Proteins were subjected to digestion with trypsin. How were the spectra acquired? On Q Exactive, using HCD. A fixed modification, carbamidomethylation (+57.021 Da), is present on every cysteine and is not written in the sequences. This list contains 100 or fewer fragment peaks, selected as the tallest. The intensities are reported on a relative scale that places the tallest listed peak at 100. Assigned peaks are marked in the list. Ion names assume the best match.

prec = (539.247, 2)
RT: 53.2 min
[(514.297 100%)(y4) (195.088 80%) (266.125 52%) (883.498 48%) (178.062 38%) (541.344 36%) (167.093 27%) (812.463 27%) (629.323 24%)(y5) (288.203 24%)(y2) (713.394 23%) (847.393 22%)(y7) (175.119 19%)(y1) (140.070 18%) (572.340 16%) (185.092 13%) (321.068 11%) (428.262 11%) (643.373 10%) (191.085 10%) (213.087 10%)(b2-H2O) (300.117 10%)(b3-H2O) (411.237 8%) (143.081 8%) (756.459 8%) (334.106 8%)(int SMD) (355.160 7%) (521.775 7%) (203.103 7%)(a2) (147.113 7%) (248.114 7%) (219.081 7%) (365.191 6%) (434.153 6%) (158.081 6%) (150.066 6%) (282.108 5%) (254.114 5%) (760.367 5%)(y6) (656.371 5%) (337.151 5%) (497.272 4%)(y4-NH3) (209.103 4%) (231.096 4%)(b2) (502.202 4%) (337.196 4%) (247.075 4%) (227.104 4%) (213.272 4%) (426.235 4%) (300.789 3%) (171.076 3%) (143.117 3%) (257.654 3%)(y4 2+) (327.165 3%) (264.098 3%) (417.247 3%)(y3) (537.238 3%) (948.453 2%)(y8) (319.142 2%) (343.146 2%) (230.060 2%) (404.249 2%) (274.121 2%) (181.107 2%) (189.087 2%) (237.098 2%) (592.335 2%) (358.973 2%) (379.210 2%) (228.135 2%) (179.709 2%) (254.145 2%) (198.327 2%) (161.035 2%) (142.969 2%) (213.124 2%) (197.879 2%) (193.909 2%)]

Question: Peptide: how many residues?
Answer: Its length is 9 residues.

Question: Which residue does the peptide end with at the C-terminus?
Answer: R, arginine.

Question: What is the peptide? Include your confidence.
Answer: ETSMDPELR
P(correct): 0.99
Likely interfering peptide: CCLAPASAVK, charge 2, m/z 538.76; its peaks: 147.113 (y1); 321.068 (b2); 404.249 (y4); 434.153 (b3); 572.340 (y6); 643.373 (y7); 756.459 (y8)